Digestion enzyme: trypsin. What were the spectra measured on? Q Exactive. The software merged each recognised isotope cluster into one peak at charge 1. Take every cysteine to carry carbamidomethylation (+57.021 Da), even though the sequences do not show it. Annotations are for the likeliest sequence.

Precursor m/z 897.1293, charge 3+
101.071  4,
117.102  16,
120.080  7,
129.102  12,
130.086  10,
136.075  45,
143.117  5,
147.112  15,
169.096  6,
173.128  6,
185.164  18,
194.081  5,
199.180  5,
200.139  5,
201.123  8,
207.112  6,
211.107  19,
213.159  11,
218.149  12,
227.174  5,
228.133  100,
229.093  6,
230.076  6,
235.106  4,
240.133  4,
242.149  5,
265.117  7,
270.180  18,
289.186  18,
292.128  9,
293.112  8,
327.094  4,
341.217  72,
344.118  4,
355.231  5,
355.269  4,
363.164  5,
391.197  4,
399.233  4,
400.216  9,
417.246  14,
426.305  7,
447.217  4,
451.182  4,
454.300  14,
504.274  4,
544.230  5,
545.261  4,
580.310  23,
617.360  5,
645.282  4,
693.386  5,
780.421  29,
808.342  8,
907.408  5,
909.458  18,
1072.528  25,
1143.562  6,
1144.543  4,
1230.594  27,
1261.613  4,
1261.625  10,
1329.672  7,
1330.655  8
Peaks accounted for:
  147.112 y1 +K
  218.149 y2 +A
  289.186 y3 +A
  417.246 y4 +Q
  580.310 y5 +Y
  693.386 y6 +L
  780.421 y7 +S
  909.458 y8 +E
  1072.528 y9 +Y
  1143.562 y10 +A
  1230.594 y11 +S
  1329.672 y12 +V
  228.133 b2 +VQ
  341.217 b3 +L
  454.300 b4 +I
  617.360 b5 +Y
  1261.625 b11
  129.102 y1-H2O
  130.086 y1-NH3
  201.123 y2-NH3
  399.233 y4-H2O
  400.216 y4-NH3
  211.107 b2-NH3
  200.139 a2
  426.305 a4
  199.180 int. LI-CO
  207.112 int. AY-CO
  227.174 int. LI
  229.093 int. NN
  230.076 int. DN
  235.106 int. AY
  242.149 int. QL
  265.117 int. YT
  292.128 int. YQ
  293.112 int. YE
  344.118 int. DNN
  355.231 int. QLI
  363.164 int. YQA
  451.182 int. SAYE
  101.071 Q immonium
  136.075 Y immonium
Ranked matches:
1) VQLIYTSLDNNVVSAYESLYQAAK | 0.99
Modified residues: none | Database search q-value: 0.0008 | Precursor neutral mass: 2688.366 Da | Order taken from the database: V1-Q2, T6-N11